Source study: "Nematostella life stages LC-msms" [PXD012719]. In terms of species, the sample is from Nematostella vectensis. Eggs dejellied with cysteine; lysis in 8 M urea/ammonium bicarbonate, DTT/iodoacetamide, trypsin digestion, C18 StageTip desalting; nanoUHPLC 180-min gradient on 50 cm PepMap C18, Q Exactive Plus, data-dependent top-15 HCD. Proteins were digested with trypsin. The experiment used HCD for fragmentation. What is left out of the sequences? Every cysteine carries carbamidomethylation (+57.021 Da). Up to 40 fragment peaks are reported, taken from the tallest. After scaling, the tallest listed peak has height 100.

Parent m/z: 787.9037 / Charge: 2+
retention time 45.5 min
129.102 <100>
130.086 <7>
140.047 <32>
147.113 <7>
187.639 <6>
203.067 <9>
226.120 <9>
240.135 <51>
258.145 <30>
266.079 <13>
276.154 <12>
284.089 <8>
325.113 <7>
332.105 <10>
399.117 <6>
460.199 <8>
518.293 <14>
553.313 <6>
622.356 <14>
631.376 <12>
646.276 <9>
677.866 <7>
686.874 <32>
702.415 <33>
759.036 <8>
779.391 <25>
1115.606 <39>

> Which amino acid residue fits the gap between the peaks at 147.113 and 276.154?
The observed gap, 129.041, agrees with the residue mass of glutamate (E), 129.043.

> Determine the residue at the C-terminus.
K (lysine).

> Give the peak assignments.
  129.102 y(1)-H2O
  130.086 y(1)-NH3
  147.113 y(1)
  203.067 b(2)
  258.145 y(2)-H2O
  276.154 y(2)
  332.105 b(3)
  460.199 b(4)
  518.293 y(4)
  622.356 y(11)(2+)
  631.376 y(5)
  646.276 b(6)
  677.866 y(12)-H2O(2+)
  686.874 y(12)(2+)
  702.415 y(6)
  779.391 parent-NH3(2+)
  1115.606 y(10)

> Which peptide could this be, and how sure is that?
- SDEKGENIALNKEK [high]

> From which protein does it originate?
Uncharacterized protein (NEMVEDRAFT_v1g241950, A7S0B2), residues 121 to 134.

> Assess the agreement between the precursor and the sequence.
Calc. m/z 787.9047, error -1.2 ppm.